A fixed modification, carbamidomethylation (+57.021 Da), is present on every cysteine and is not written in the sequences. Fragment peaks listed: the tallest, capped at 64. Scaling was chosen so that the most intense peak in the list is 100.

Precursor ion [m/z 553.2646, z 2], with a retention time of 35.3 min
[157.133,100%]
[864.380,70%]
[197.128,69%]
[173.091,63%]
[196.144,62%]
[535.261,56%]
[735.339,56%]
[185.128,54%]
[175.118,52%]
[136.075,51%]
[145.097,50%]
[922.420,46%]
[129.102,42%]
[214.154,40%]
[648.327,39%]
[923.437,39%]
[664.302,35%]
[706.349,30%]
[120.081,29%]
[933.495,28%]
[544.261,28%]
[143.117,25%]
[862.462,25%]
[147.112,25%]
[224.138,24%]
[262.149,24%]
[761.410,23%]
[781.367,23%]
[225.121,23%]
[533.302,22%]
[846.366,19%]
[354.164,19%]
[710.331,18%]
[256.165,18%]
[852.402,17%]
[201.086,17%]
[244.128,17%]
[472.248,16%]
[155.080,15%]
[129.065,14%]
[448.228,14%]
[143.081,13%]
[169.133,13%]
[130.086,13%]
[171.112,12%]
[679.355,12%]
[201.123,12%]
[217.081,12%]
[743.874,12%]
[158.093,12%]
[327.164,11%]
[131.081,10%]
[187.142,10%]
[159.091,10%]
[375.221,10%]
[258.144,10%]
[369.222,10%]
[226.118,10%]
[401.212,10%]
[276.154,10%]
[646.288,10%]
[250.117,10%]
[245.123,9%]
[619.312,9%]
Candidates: {"QLEAESWSR": "99%"}
PTMs: none | Formula: C47H72N14O17 | Calculated mass: 1104.5200 Da | Explained intensity: 29% | Source protein: A-kinase anchor protein 13 (Akap13, E9Q394) | Location: 1933-1941
Fragment matches:
y1	175.118
y2	262.149
y3	448.228
y4	535.261
y5	664.302
y6	735.339
y7	864.380
y1-NH3	158.093
y2-NH3	245.123
y5-H2O	646.288
y7-H2O	846.366
b2-H2O	224.138
b2-NH3	225.121
b3-NH3	354.164
a2	214.154
prec-H2O^2	544.261
W immonium	159.091
Probably mixed in: TAATIDSLASR (2+), giving b2 173.091, b3 244.128, y5 533.302, y6 648.327, y7 761.410, y8 862.462, y9 933.495

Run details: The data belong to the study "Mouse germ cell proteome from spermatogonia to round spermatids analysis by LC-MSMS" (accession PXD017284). The sample derives from Mus musculus. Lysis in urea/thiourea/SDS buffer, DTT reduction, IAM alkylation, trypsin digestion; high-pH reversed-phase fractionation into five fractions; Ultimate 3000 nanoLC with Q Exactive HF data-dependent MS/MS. Recorded for this sample: material: male germ cells; fraction: fraction 1. The sample was digested using trypsin. Recorded with HCD fragmentation (instrument: Q Exactive HF).